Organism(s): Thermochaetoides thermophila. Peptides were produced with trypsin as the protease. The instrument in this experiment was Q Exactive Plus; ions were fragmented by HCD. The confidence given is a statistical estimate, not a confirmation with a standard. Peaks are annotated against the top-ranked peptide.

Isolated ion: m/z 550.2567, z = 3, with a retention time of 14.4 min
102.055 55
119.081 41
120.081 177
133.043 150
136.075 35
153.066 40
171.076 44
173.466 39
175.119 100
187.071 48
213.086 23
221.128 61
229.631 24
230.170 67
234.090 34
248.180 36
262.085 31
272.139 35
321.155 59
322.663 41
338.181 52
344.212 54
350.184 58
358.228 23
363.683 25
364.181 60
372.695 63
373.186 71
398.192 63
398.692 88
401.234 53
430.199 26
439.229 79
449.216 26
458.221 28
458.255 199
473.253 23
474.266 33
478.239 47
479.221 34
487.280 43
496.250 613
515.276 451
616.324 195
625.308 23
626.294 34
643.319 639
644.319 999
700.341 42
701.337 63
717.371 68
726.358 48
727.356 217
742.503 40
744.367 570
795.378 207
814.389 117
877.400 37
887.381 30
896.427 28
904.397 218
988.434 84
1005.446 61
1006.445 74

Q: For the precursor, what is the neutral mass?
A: 1647.748 Da; that is (m/z − 1.00728) times 3.

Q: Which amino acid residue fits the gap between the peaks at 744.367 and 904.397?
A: That is a gap of 160.030, so it matches cysteine (C) with carbamidomethylation (residue mass 160.031).

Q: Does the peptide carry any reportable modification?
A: Yes. What should be reported: a TMT 6/10/11-plex tag on the N-terminus and carbamidomethylation on C7.

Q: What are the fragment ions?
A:
immonium E: 102.055
immonium F: 120.081
immonium C(cam): 133.043
immonium Y: 136.075
y1+: 175.119
GE internal: 187.071
cleaved tag: 230.170
TC[Carbamidomethyl]-CO internal: 234.090
TC[Carbamidomethyl] internal: 262.085
y2-NH3+: 321.155
y2+: 338.181
b1+: 344.212
y6-H2O++: 363.683
b2+: 401.234
y3+: 439.229
b3+: 458.255
y4-H2O+: 478.239
y4-NH3+: 479.221
a4+: 487.280
y4+: 496.250
b4+: 515.276
a5+: 616.324
y5-H2O+: 625.308
y5-NH3+: 626.294
y5+: 643.319
b5+: 644.319
y6-H2O+: 726.358
b6-H2O+: 727.356
y6+: 744.367
b7-H2O+: 887.381
y7+: 904.397
b8-H2O+: 988.434
y8+: 1005.446
b8+: 1006.445

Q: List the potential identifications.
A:
- [TMT6plex]-NGGGETC[Carbamidomethyl]TFGTYR, 99%